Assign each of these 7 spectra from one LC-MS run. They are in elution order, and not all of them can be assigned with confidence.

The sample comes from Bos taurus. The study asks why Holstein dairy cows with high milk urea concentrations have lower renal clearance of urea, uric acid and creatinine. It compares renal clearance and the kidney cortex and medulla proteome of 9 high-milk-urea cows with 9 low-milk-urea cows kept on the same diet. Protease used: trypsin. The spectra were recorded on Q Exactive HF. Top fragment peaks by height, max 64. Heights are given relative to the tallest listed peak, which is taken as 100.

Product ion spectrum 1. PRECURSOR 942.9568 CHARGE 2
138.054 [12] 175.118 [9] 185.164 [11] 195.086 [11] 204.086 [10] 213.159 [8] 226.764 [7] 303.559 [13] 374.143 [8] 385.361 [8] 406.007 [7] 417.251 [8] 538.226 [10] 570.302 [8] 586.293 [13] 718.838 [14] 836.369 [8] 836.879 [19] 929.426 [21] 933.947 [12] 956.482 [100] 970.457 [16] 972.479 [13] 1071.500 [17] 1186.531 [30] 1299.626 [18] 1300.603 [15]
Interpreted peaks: y(1) at 175.118, y(3) at 417.251, y(8) at 956.482, y(9) at 1071.500, y(10) at 1186.531, y(11) at 1299.626, y(14)++ at 836.879, b(2) at 213.159, b(5) at 586.293, b(8) at 929.426, a(2) at 185.164, precursor-H2O++ at 933.947, YGH[+15.9949] internal at 374.143
Proposed sequence: IVYGH[+15.9949]LDDPANQEIER [30%]
Measured neutral mass: 1883.899 Da

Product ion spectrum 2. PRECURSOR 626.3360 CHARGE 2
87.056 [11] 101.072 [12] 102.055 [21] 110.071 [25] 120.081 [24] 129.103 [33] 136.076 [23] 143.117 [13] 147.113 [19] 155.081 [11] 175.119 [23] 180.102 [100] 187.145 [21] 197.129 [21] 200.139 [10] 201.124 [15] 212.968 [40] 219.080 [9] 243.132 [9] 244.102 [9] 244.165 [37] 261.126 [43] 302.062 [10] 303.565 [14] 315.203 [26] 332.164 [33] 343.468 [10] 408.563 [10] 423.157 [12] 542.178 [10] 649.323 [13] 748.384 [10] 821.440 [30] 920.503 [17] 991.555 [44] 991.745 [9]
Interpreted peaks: y(1) at 147.113, y(2) at 244.165, y(3) at 315.203, y(7) at 821.440, y(8) at 920.503, y(9) at 991.555, b(2) at 261.126, b(3) at 332.164, y(1)-H2O at 129.103, b(2)-CH4SO at 197.129, imm. E at 102.055, imm. Y at 136.076
Proposed sequence: LM[+15.9949]AVTEYIAPK [99%]
Precursor error: -0.5 ppm; Matched intensity: 45%; Taxon: Bos taurus; Measured neutral mass: 1250.657 Da

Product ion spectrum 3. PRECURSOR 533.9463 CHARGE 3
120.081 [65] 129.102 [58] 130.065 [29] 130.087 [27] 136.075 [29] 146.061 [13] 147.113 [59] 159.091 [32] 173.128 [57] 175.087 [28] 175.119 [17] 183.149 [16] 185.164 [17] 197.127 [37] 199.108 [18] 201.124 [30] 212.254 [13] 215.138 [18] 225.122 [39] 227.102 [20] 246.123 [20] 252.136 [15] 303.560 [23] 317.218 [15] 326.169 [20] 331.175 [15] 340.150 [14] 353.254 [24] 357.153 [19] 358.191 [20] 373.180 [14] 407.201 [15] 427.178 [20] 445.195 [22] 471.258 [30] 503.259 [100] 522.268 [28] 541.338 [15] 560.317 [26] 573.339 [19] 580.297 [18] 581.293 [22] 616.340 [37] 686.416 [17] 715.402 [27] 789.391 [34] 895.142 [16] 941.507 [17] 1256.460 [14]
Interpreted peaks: y(1) at 147.113, y(4) at 503.259, y(4)++ at 252.136, y(5) at 616.340, y(6) at 715.402, y(8) at 941.507, y(8)++ at 471.258, b(4) at 445.195, y(1)-H2O at 129.102, y(1)-NH3 at 130.087, y(3)-NH3 at 373.180, b(2)-H2O at 225.122, b(3)-H2O at 340.150, b(4)-H2O at 427.178, a(2) at 215.138, PEV internal at 326.169, P[+15.9949]GW internal at 357.153, imm. W at 159.091
Proposed sequence: ELDSITPEVLP[+15.9949]GWK [25%]; alternatively ELDSITPEVLPGW[+15.9949]K [15%]
The fragments leave the site open.
Measured neutral mass: 1598.817 Da

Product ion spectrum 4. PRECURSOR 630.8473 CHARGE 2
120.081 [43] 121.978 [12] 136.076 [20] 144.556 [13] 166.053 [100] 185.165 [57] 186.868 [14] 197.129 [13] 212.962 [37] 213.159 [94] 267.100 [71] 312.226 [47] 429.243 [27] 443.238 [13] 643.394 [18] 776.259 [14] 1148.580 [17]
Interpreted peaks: y(1) at 166.053, y(2) at 267.100, b(2) at 213.159, b(3) at 312.226, a(2) at 185.165
Proposed sequence: VLVVDGGLQLTM[+15.9949] [80%]
Measured neutral mass: 1259.680 Da

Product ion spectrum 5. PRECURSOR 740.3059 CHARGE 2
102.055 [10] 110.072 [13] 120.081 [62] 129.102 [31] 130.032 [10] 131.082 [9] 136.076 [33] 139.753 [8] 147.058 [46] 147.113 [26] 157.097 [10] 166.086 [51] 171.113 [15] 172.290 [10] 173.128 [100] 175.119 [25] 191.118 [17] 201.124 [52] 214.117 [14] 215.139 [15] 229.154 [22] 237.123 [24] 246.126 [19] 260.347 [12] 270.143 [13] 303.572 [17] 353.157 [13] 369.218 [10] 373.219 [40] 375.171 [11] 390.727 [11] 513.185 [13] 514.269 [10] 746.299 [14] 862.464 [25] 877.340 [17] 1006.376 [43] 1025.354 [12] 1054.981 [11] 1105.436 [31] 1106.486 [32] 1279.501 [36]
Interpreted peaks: y(1) at 166.086, y(2) at 237.123, y(7) at 746.299, y(8) at 877.340, y(9) at 1006.376, y(10) at 1105.436, y(11) at 1279.501, b(2) at 201.124, b(3) at 375.171, a(2) at 173.128, imm. E at 102.055, imm. F at 120.081
Proposed sequence: TVC[+71.0371]VEMGDVESAF with a sodium ion in place of a proton (+21.982 Da); the site is not settled [90%]
Taxon: Bos taurus; Measured neutral mass: 1478.597 Da

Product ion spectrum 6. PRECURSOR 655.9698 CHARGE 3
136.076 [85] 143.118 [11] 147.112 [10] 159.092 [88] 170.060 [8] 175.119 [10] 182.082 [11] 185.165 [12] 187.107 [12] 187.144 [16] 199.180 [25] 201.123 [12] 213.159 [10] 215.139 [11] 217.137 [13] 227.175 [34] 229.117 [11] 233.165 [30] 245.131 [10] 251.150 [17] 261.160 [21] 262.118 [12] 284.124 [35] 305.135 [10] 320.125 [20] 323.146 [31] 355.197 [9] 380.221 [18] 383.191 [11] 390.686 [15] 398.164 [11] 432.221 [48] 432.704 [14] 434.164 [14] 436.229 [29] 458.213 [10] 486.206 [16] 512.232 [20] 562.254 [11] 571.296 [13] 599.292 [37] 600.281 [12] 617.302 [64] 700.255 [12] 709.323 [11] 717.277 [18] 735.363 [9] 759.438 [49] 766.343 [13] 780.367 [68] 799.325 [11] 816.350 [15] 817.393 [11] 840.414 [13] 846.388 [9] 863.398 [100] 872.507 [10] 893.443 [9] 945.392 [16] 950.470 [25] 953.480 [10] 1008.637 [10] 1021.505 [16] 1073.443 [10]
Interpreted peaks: y(1) at 182.082, y(3) at 432.221, y(5) at 617.302, y(6) at 780.367, y(6)++ at 390.686, y(7) at 893.443, y(8) at 950.470, y(9) at 1021.505, b(3) at 320.125, b(4) at 434.164, b(7) at 717.277, b(8) at 816.350, b(9) at 945.392, b(11) at 1073.443, y(5)-NH3 at 600.281, b(7)-NH3 at 700.255, b(8)-NH3 at 799.325, PAD internal at 284.124, GQH internal at 323.146, PADV internal at 383.191, NPAD internal at 398.164, GQHL internal at 436.229, YGQH internal at 486.206, PADVE internal at 512.232, imm. Y at 136.076
Proposed sequence: DGFNPADVEAGLYGQHLY [99%]
Precursor error: -1.5 ppm; Matched intensity: 46%; Taxon: Bos taurus; Measured neutral mass: 1964.888 Da

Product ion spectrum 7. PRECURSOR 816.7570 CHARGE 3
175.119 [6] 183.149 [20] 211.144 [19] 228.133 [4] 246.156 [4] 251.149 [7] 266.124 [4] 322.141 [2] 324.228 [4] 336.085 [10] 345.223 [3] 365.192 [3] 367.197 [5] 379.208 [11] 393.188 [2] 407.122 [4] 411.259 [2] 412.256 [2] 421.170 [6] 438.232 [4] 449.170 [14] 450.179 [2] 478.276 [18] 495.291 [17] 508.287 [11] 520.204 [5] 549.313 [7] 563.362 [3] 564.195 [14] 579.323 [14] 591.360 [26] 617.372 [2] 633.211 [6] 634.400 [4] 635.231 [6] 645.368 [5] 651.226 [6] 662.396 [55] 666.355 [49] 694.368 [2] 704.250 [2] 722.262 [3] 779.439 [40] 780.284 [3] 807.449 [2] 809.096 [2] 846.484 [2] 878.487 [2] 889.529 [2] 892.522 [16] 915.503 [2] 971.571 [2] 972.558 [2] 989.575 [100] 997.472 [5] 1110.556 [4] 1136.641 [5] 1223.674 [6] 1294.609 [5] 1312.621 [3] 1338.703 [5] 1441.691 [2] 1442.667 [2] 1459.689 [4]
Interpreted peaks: y(1) at 175.119, y(2) at 246.156, y(3) at 345.223, y(4) at 508.287, y(5) at 579.323, y(6) at 666.355, y(7) at 779.439, y(8) at 892.522, y(9) at 989.575, y(9)++ at 495.291, y(10) at 1136.641, y(11) at 1223.674, y(12) at 1338.703, b(2) at 251.149, b(3) at 379.208, b(4) at 478.276, b(5) at 591.360, b(6) at 662.396, b(8) at 846.484, b(9) at 997.472, b(10) at 1110.556, b(12) at 1312.621, b(13) at 1459.689, y(9)-H2O at 971.571, b(6)-NH3 at 645.368, b(12)-H2O at 1294.609, b(13)-NH3 at 1442.667, a(5) at 563.362, a(6) at 634.400, PL-CO internal at 183.149, PL internal at 211.144, QV internal at 228.133, HQ internal at 266.124, SAY internal at 322.141, PLL internal at 324.228, PSC[+47.9847] internal at 336.085, HQV internal at 365.192, APSC[+47.9847] internal at 407.122, PLLS internal at 411.259, QVLA internal at 412.256, PSC[+47.9847]L internal at 449.170, PSC[+47.9847]LD internal at 564.195, PSC[+47.9847]LDS internal at 651.226
Proposed sequence: IHQVLAPSC[+47.9847]LDSFPLLSAYVAR [90%]
Precursor error: -1.1 ppm; Matched intensity: 88%; Measured neutral mass: 2447.249 Da